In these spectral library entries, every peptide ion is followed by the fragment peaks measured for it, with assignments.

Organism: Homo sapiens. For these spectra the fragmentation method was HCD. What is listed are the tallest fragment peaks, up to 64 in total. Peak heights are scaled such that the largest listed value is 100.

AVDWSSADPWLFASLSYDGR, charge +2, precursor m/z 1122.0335
110.073 13
130.066 5
143.119 10 a2
159.080 4
159.092 36 imm(W)
171.114 11 b2
175.120 5 y1
212.104 4
232.141 36 y2
274.121 16 int WS
286.141 31 b3
302.114 17 int DW
347.169 4 y3
361.137 5 int SSAD
389.153 7
410.205 5
427.202 4
444.225 18 a4
472.224 9 b4
477.248 4
510.235 10 y4
529.207 5
547.219 11
559.255 11 b5
591.291 14
597.263 30 y5
704.372 4
710.352 9 y6
717.329 4 b7
759.425 4
797.382 29 y7
820.409 5
832.348 8 b8
838.003 4
868.415 37 y8
933.492 5
959.502 8
959.838 12
970.465 4 y17-H2O²⁺
1015.486 56 y9
1046.571 4
1111.579 8
1114.587 5
1118.182 8
1128.571 20 y10
1132.589 4
1201.689 4
1202.149 9
1202.674 12
1225.650 4
1259.675 4
1260.172 10
1296.720 4
1314.657 9 y11
1332.717 5
1333.694 4
1338.706 5
1381.204 4
1411.703 100 y12
1526.729 20 y13
1598.739 4
1684.806 9 y15
1771.858 9 y16
1772.825 4
Assignment confidence: very strong, 99%